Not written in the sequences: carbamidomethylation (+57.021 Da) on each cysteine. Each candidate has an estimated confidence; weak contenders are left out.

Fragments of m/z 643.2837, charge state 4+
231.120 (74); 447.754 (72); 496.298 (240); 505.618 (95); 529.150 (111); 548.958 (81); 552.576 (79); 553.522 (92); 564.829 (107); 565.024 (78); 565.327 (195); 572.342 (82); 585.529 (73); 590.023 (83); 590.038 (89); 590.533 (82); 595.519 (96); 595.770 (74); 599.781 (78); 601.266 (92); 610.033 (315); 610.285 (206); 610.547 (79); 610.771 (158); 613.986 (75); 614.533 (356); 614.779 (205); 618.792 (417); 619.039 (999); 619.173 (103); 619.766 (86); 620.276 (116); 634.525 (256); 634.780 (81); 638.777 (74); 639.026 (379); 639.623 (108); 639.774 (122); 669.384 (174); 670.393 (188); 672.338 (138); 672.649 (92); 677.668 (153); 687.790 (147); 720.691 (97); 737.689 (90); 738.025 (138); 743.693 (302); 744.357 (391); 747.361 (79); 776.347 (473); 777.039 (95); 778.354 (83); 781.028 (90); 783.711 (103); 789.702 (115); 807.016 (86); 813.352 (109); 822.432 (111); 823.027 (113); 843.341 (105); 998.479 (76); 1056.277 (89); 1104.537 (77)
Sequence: DQS(+79.97)EEEEEEEKHPPKPAKPEK, probability 0.45
Neutral mass: 2569.106 Da
Identified fragments: 496.298: y9^2, 505.618: y13^3, 564.829: y10^2, 572.342: y5, 614.533: y20^4, 614.779: y20^4+i, 618.792: precursor-98^4, 619.039: precursor-98^4+i, 638.777: precursor-18^4, 639.026: precursor-17^4, 669.384: y6, 677.668: y17^3, 720.691: y18^3, 776.347: y19^3, 822.432: y14^2

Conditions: The sample is from Homo sapiens. Proteins were digested with trypsin. Acquisition was done on autoflex.